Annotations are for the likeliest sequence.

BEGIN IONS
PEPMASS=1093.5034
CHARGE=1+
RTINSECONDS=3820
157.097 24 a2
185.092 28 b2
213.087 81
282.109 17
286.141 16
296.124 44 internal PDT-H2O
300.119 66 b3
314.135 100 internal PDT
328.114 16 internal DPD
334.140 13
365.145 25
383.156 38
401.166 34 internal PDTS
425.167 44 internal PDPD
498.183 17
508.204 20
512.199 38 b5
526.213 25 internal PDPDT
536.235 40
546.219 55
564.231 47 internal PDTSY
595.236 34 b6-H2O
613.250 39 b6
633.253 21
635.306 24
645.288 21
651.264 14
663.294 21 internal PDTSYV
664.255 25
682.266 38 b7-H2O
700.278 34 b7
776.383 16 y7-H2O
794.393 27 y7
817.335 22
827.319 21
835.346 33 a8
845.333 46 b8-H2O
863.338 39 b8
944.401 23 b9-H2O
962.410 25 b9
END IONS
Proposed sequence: SPDPDTSYVL
How sure: secure, 99%
Modifications: none
Precursor error: -1.3 ppm
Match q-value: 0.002
Protein's organism: Homo sapiens
Observed mass: 1092.496 Da

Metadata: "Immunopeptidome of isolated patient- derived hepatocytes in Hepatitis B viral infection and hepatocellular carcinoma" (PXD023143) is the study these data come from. Organism of origin: Homo sapiens. Sample details: extract: HLA-I bound peptides (immunoprecipitation). Take into account that no protease digestion was applied to these peptides. The instrument was Orbitrap Fusion Lumos, and the fragmentation method was HCD.